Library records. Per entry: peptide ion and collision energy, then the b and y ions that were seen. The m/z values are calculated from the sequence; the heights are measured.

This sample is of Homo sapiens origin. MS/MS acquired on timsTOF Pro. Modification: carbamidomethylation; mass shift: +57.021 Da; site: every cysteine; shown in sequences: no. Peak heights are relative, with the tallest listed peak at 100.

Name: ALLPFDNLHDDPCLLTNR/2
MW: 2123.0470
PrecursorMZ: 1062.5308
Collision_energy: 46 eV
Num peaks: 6
776.408 49 y6
873.461 45 y7
884.488 88 b8
988.488 100 y8
1240.574 81 y10
1251.600 86 b11

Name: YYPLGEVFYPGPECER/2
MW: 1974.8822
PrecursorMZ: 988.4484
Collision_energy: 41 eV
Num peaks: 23
327.134 10 b2
424.187 16 b3
464.192 18 y3
537.271 20 b4
593.235 8 y4
594.292 15 b5
690.288 13 y5
723.335 36 b6
747.309 18 y6
822.403 26 b7
844.362 100 y7
969.472 22 b8
1007.425 34 y8
1132.535 19 b9
1154.494 54 y9
1229.588 18 b10
1253.562 16 y10
1286.609 3 b11
1382.604 9 y11
1439.626 11 y12
1512.705 9 b13
1552.710 6 y13
1649.763 10 y14

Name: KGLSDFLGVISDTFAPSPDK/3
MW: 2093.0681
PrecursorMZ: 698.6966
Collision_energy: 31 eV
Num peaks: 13
501.267 74 b5
543.277 100 y5
559.316 47 b11^2
614.314 34 y6
648.335 17 b6
761.383 62 y7
761.419 57 b7
818.441 51 b8
862.430 31 y8
917.509 42 b9
977.457 22 y9
1030.593 67 b10
1064.490 7 y10